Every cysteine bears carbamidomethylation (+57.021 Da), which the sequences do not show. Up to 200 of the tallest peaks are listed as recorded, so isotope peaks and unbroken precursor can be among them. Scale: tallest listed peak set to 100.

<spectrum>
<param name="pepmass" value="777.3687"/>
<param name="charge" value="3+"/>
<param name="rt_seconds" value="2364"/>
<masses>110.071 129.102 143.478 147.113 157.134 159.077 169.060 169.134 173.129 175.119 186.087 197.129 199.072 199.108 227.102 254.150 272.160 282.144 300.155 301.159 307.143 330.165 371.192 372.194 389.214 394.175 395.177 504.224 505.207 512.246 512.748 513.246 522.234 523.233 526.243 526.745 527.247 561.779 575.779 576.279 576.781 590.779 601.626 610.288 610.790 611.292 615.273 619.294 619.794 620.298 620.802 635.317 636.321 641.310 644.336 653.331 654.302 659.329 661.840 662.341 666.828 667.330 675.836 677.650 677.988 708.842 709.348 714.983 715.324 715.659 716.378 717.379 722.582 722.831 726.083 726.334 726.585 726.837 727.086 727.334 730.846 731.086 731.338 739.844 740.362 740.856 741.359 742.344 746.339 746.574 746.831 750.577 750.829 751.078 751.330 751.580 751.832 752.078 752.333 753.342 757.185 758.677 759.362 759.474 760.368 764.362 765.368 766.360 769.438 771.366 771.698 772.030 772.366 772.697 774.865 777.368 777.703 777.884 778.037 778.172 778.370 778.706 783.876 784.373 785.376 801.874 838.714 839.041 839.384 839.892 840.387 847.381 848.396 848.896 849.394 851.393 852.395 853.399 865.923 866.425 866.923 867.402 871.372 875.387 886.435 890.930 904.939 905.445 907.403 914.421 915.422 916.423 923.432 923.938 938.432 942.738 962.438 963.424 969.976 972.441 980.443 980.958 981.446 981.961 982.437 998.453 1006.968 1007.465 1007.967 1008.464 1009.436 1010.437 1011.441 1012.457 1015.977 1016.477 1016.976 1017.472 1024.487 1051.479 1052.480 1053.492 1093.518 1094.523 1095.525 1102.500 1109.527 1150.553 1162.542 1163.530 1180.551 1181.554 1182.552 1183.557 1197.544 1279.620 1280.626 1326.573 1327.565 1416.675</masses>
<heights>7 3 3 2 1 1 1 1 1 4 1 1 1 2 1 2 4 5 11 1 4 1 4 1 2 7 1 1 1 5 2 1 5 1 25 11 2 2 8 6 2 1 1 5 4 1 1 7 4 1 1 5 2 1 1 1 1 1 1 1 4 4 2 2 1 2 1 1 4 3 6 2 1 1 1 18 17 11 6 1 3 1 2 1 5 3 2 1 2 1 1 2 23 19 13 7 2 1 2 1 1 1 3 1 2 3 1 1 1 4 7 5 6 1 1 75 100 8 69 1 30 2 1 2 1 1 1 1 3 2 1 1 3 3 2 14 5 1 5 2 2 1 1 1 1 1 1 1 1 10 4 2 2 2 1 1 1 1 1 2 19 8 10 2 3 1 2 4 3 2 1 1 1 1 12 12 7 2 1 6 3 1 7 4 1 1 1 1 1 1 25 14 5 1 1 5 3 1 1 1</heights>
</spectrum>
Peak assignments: H immonium 110.071 | y1-18 129.102 | y1 147.113 | a2 159.077 | b2-18 169.060 | internal AN 186.087 | a3 272.160 | b3-18 282.144 | b3 300.155 | b3 M+1 301.159 | y2 307.143 | internal SIE 330.165 | b4 371.192 | b4 M+1 372.194 | y3 394.175 | y3 M+1 395.177 | y4-18 504.224 | y4-17 505.207 | y4 522.234 | y4 M+1 523.233 | b10^2 526.243 | b10^2 M+1 526.745 | b10^2 M+2 527.247 | b11^2 575.779 | b11^2 M+1 576.279 | b11^2 M+2 576.781 | y10^2 590.779 | b12-18^2 610.288 | b12-18^2 M+1 610.790 | b12-18^2 M+2 611.292 | b12^2 619.294 | b12^2 M+1 619.794 | b12^2 M+2 620.298 | b12^2 M+3 620.802 | y5 635.317 | y5 M+1 636.321 | b13-18^2 666.828 | b13-18^2 M+1 667.330 | b13^2 675.836 | y18^3 677.650 | y18^3 M+1 677.988 | y12^2 708.842 | y12^2 M+1 709.348 | b14^2 740.362 | y6 764.362 | y6 M+1 765.368 | precursor-18^3 771.366 | precursor-18^3 M+1 771.698 | precursor-18^3 M+2 772.030 | precursor-18^3 M+3 772.366 | b15-18^2 774.865 | precursor^3 777.368 | precursor^3 M+1 777.703 | precursor^3 M+2 778.037 | precursor^3 M+3 778.370 | b15^2 783.876 | y14^2 801.874 | b16-18^2 839.384 | b16-18^2 M+1 839.892 | b16-18^2 M+2 840.387 | b16^2 848.396 | b16^2 M+1 848.896 | b16^2 M+2 849.394 | y7 851.393 | y7 M+1 852.395 | y7 M+2 853.399 | y15^2 865.923 | y15^2 M+1 866.425 | y15^2 M+2 866.923 | b17^2 904.939 | b17^2 M+1 905.445 | b9 914.421 | b9 M+1 915.422 | b9 M+2 916.423 | y16^2 923.432 | y16^2 M+1 923.938 | y8 980.443 | y8 M+1 981.446 | y18-18^2 1006.968 | y18-17^2 1007.465 | y18-17^2 M+1 1007.967 | y18-17^2 M+2 1008.464 | y18^2 1015.977 | y18^2 M+1 1016.477 | y18^2 M+2 1016.976 | y18^2 M+3 1017.472 | b10 1051.479 | b10 M+1 1052.480 | b10 M+2 1053.492 | y9 1093.518 | y9 M+1 1094.523 | y9 M+2 1095.525 | b11 1150.553 | y10-18 1162.542 | y10-17 1163.530 | y10 1180.551 | y10 M+1 1181.554 | y10 M+2 1182.552 | y10 M+3 1183.557 | y11 1279.620 | y11 M+1 1280.626 | y12 1416.675
Assignment: (+27.99)-GTIANDKGEHVSIESEIQSCK
Confidence: possible, 45%
Could also be: GT(+27.99)IANDKGEHVSIESEIQSCK [possible, 40%]
Protein: Mitotic chromosome and X-chromosome-associated protein mix-1 (mix-1, Q09591); Precursor neutral mass: 2329.084 Da

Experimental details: The sample was sourced from Caenorhabditis elegans. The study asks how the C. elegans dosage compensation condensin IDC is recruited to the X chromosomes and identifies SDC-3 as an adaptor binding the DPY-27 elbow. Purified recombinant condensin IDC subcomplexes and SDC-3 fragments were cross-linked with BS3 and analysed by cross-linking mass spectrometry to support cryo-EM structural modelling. Sample details: treatment: BS3 cross-linking; dose: 0.5 mM BS3; extract: in-gel trypsin digest of cross-linked bands. Digestion: trypsin. Data were collected on Orbitrap Ascend.